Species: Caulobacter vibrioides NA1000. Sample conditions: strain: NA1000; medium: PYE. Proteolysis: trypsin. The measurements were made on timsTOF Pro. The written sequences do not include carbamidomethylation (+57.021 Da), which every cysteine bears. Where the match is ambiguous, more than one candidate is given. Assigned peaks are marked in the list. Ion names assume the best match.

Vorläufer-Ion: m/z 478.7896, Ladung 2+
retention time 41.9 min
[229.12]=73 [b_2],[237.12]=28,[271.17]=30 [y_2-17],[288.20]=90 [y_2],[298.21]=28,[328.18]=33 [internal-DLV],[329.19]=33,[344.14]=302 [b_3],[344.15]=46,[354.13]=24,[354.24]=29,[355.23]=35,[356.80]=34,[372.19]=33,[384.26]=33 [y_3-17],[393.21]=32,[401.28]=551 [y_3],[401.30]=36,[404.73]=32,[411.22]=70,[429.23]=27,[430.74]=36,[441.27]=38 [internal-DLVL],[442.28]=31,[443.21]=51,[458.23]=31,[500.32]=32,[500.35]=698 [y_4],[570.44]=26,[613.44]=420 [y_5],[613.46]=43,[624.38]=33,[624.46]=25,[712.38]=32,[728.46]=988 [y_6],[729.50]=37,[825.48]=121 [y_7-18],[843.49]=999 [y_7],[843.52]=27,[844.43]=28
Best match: LDDLVLLR
Confidence: firm, 99%
Formula: C43H77N11O13
Calculated monoisotopic mass: 955.5702 Da
Matched intensity: 83%
Backbone bonds with an ion: 6 of 7
Organism: Caulobacter vibrioides
Precursor neutral mass: 955.565 Da
Termini: one end was not made by the enzyme